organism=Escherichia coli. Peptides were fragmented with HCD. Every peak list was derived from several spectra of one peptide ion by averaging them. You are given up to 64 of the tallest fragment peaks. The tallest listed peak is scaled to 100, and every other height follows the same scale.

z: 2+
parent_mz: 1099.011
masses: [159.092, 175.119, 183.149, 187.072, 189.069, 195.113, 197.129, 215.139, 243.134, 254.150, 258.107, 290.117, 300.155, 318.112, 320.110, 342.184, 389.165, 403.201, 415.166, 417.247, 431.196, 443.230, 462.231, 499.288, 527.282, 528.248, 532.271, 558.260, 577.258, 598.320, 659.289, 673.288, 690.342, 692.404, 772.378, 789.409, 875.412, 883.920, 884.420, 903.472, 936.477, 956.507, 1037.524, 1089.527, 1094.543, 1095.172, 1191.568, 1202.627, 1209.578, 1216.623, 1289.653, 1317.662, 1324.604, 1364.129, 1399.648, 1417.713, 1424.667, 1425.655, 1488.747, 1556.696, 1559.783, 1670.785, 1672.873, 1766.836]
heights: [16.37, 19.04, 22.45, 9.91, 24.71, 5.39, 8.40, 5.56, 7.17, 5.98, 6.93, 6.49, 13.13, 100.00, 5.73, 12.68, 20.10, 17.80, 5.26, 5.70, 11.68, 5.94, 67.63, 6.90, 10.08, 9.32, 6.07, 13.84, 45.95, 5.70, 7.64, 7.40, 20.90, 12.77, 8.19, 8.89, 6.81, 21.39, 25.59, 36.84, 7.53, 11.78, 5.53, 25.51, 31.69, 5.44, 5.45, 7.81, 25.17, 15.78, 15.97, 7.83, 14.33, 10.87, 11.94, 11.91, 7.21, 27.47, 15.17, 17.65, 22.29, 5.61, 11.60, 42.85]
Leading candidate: MGEIPLMTDN(deam)GTFVIN(deam)GTER
ID confidence: confident, 99%
Modifications: deamidation on N10 and deamidation on N16; Molecular formula: C93H149N23O34S2; Protein match: DNA-directed RNA polymerase subunit beta (rpoB, P0A8V2); Organism: Escherichia coli; Stretches of unproven order: M1-G2, G17-E19
Ion assignments:
- 318.11: b_3
- 462.23: y_4
- 577.26: y_5
- 1766.84: y_16
- 1094.54: y_10
- 1425.66: y_13
- 884.42: y_16 2+ iso1
- 1209.58: y_11
- 189.07: b_2
- 883.92: y_16 2+
- 690.34: y_6
- 175.12: y_1
- 403.20: a_4
- 1556.70: y_14
- 1324.60: y_12
- 558.26: internal-PLMTD
- 300.16: internal-GEI
- 342.18: internal-PLM
- 431.20: b_4
- 187.07: internal-GE
- 528.25: b_5
- 789.41: y_7
- 772.38: b_7
- 936.48: y_8
- 673.29: internal-PLMTDN(deam)
- 243.13: internal-EI
- 875.41: y_16-NH3 2+
- 290.12: a_3
- 443.23: internal-PLMT
- 215.14: internal-EI-CO
- 1037.52: y_9
- 1191.57: y_11-H2O